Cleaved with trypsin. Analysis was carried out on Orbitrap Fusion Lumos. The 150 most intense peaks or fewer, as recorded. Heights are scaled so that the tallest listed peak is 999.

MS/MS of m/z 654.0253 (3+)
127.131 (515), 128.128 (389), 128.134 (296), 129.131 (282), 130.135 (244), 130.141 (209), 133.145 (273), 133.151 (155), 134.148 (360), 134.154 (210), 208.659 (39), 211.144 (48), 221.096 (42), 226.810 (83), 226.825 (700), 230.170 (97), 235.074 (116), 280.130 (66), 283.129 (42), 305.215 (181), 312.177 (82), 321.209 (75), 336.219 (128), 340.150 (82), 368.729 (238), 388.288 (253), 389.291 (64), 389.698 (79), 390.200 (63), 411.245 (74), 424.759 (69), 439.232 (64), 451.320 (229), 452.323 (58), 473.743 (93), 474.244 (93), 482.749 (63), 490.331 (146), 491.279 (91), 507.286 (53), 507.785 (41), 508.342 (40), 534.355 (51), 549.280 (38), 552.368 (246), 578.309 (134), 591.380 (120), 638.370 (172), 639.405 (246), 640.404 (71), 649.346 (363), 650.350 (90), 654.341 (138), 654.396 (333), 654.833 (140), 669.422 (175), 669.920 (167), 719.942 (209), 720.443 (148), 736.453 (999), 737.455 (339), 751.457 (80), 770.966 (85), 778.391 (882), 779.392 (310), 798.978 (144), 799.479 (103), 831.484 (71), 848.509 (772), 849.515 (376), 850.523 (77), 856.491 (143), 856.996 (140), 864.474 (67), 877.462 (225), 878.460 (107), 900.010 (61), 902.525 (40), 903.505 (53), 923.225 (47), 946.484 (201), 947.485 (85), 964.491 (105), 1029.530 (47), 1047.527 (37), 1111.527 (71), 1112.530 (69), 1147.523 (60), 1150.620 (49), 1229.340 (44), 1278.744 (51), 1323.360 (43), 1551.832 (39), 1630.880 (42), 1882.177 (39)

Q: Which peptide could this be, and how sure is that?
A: (tmtpro)-ADSAEVSM(ox)IPSTK(tmtpro), 99%

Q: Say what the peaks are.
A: 127.131 reporter | 128.128 reporter | 128.134 reporter | 129.131 reporter | 130.135 reporter | 130.141 reporter | 133.145 reporter | 133.151 reporter | 134.148 reporter | 134.154 reporter | 211.144 int IP | 235.074 int SM(ox) | 305.215 whole tag | 368.729 y4^2+ | 451.320 y1 | 452.323 y1 isotope | 491.279 b2 | 534.355 y2-18 | 552.368 y2 | 578.309 b3 | 639.405 y3 | 640.404 y3 isotope | 649.346 b4 | 650.350 b4 isotope | 736.453 y4 | 737.455 y4 isotope | 778.391 b5 | 779.392 b5 isotope | 877.462 b6 | 878.460 b6 isotope | 946.484 b7-18 | 947.485 b7-18 isotope | 964.491 b7 | 1047.527 b8-64 | 1111.527 b8 | 1112.530 b8 isotope